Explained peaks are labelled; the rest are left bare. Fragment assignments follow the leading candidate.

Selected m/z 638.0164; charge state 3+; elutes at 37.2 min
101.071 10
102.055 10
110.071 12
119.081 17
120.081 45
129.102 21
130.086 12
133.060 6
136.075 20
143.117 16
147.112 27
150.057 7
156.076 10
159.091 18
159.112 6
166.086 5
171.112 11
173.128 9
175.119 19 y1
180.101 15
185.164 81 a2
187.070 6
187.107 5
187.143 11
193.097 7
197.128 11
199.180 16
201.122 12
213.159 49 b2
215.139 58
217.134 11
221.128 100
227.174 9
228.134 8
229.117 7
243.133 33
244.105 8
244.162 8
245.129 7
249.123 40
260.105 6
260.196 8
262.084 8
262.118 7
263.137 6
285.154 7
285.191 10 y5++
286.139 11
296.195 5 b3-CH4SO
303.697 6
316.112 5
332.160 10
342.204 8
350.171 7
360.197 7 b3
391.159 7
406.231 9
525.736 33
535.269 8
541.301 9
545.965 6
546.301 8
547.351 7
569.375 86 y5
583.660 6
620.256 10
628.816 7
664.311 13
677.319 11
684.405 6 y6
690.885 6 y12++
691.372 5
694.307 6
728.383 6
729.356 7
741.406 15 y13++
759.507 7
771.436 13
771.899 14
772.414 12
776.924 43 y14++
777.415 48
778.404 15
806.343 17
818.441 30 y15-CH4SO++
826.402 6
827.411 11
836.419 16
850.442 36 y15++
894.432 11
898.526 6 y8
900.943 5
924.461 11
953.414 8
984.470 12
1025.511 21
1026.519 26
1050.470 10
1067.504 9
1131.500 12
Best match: VLM[Oxidation]ATNRPDTLDPALLR 99%
PTMs: oxidation on M3
Chemical formula: C82H142N24O26S
Theoretical neutral mass: 1911.0248 Da
Error: +1.4 ppm
Bonds covered: 8 of 16
Source protein: 26S proteasome regulatory subunit 7 homolog A (RPT1A, Q9SSB5)
Position in protein: 310-326
Taxon: Arabidopsis thaliana

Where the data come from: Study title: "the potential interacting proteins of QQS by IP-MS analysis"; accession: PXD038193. The sample is from Arabidopsis thaliana. The sample: material: anthers; time: flower stage 12-15; genotype: wild type; extract: anti-FLAG immunoprecipitation. Proteins were proteolysed with trypsin. MS instrument: LTQ | fragmentation: HCD.